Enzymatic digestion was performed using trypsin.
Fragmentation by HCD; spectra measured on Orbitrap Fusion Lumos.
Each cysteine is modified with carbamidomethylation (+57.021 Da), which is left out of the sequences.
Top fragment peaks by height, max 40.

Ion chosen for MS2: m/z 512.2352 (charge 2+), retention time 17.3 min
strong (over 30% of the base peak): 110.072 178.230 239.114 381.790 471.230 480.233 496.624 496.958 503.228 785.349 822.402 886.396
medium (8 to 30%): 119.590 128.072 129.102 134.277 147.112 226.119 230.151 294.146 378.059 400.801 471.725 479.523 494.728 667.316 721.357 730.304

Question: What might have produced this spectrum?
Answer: HTSFQEM(ox)K 98%

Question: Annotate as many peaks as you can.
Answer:
immonium H	110.07
y1-H2O	129.10
y1	147.11
y2-CH4SO	230.15
b2	239.11
y2	294.15
prec-CH4SO²⁺	480.23
prec-H2O²⁺	503.23
b6	730.30
y6	785.35
y7-CH4SO	822.40
y7	886.40